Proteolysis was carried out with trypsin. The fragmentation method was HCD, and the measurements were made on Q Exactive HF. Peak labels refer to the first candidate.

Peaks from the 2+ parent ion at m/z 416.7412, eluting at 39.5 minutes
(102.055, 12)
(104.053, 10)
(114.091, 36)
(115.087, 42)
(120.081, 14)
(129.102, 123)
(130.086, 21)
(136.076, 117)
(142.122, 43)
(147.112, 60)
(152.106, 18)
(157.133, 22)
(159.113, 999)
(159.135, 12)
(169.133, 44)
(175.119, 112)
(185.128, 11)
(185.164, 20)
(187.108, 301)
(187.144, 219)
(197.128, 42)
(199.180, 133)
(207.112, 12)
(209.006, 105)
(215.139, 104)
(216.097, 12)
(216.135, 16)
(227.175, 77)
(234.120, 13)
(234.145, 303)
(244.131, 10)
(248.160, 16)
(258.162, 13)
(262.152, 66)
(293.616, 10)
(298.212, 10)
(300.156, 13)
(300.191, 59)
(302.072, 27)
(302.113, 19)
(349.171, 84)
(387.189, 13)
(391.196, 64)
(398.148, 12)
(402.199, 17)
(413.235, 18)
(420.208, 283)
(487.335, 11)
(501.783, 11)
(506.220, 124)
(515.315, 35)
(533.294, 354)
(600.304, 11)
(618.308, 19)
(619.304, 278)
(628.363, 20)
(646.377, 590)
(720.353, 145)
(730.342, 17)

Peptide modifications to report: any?
No modification to report.

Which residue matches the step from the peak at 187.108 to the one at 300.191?
A difference of 113.083 is observed; it matches leucine or isoleucine (L/I), residue mass 113.084.

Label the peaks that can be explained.
147.112 → y1 +K
234.145 → y2 +S
349.171 → y3 +D
420.208 → y4 +A
533.294 → y5 +L
646.377 → y6 +I
187.108 → b2 +SV
300.191 → b3 +I
129.102 → y1-H2O
130.086 → y1-NH3
216.135 → y2-H2O
402.199 → y4-H2O
628.363 → y6-H2O
159.113 → a2
157.133 → int. LA-CO
185.128 → int. LA
199.180 → int. IL-CO
227.175 → int. IL
298.212 → int. ILA
300.156 → int. LAD
387.189 → int. LADS

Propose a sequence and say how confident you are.
SVILADSK
Match probability: 99%
Probable co-eluting peptide: LTLDESR (2+, m/z 417.22): y1 175.119, b2 215.139, y2 262.152, y3 391.196, y4 506.220, y5 619.304, y6 720.353